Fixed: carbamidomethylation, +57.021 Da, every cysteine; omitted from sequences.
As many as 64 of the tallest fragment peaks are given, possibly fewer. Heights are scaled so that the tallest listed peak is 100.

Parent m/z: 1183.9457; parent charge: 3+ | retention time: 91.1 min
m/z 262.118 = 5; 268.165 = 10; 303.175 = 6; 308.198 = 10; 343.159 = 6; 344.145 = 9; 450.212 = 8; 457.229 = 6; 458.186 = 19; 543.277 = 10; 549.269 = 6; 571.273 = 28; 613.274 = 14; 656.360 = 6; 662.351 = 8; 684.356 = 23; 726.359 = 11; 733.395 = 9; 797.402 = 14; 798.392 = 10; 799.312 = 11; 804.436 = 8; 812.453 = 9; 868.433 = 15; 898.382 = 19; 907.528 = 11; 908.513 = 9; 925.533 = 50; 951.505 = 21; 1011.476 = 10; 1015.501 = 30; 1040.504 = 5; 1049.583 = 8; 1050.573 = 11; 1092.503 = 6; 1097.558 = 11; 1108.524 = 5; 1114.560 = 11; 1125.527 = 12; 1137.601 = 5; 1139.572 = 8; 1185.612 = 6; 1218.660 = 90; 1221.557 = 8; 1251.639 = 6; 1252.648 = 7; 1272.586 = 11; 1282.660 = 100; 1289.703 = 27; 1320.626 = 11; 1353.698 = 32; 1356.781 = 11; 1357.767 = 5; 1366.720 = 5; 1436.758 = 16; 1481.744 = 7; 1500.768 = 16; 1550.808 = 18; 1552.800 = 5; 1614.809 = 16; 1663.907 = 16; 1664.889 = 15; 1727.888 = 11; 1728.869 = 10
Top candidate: NIDDLIKIPDGTGEQNVLNFAPAVFAALYM[+15.9949]QR
P(correct): 99%
Calculated monoisotopic mass: 3548.7974 Da | Error: +5.0 ppm | Intensity explained: 76% | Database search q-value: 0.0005 | Species: Dreissena polymorpha
Assigned peaks: y2 at 303.18, y3 at 450.21, y4 at 613.27, y5 at 726.36, y6 at 797.40, y7 at 868.43, y8 at 1015.50, y9 at 1114.56, y10 at 1185.61, y11 at 1282.66, y12 at 1353.70, y13 at 1500.77, y14 at 1614.81, y15 at 1727.89, b3 at 343.16, b4 at 458.19, b5 at 571.27, b6 at 684.36, b7 at 812.45, b8 at 925.53, b10 at 1137.60, b14 at 1481.74, b29 2+ at 1550.81, y6-CH4SO at 733.40, y7-CH4SO at 804.44, y8-CH4SO at 951.51, y9-CH4SO at 1050.57, y9-NH3 at 1097.56, y9-NH3 2+ at 549.27, y11-CH4SO at 1218.66, y12-CH4SO at 1289.70, y13-CH4SO at 1436.76, b8-H2O at 907.53, b8-NH3 at 908.51, a5 at 543.28, a6 at 656.36, int NF at 262.12, int PAV at 268.17, int IDD at 344.15, int IDDL at 457.23

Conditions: This one is from Dreissena polymorpha. enzyme=trypsin. Mass spectrometer: Q Exactive HF.